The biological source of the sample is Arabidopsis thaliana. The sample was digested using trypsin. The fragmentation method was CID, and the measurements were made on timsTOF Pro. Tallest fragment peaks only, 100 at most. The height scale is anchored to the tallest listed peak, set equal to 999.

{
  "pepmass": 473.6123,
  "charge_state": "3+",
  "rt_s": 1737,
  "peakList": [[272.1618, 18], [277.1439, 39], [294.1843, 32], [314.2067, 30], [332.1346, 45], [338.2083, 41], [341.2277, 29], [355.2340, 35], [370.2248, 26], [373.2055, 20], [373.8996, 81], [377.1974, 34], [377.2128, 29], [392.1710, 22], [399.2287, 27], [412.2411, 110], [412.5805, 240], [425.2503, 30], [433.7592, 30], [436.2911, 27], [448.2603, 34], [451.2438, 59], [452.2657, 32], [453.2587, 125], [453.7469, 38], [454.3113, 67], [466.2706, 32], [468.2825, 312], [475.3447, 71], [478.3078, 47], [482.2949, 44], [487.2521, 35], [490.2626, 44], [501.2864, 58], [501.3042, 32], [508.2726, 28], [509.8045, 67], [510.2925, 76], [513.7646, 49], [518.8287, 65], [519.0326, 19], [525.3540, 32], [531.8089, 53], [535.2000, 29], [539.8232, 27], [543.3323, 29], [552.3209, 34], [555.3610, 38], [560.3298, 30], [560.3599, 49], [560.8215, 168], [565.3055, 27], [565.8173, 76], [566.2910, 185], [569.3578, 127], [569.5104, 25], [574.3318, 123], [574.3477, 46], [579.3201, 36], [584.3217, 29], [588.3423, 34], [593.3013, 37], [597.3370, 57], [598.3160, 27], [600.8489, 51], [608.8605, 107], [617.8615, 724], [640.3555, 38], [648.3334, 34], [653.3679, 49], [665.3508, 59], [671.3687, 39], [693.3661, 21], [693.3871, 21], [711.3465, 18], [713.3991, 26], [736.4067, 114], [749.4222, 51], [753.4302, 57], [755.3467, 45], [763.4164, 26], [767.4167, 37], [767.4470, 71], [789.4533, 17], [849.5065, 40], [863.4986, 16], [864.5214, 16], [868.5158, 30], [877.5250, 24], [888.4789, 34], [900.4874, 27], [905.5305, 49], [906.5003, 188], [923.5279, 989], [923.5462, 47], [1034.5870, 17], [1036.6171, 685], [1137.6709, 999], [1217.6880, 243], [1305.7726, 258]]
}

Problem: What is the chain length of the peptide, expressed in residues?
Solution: The peptide is 13 residues long.

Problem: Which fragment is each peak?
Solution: int(TIG) 272.1618; y6 2+ 377.2128; int(IAVD) 399.2287; y11 3+ 412.2411; y7-NH3 2+ 425.2503; y7 2+ 433.7592; y8-H2O 2+ 453.2587; y8-NH3 2+ 453.7469; y3 468.2825; b5-H2O 478.3078; int(VDHR) 508.2726; y9-H2O 2+ 509.8045; y9-NH3 2+ 510.2925; y10-H2O 2+ 560.3298; y10-NH3 2+ 560.8215; y4-H2O 565.3055; y4-NH3 566.2910; y11-H2O 2+ 608.8605; y11 2+ 617.8615; y12 2+ 653.3679; y5-NH3 665.3508; y6-NH3 736.4067; y6 753.4302; y8-H2O 905.5305; y8-NH3 906.5003; y8 923.5279; y9 1036.6171; y10 1137.6709; y11-NH3 1217.6880; y12 1305.7726

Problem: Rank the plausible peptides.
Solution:
- LAPTIGIAVDHRR, near certain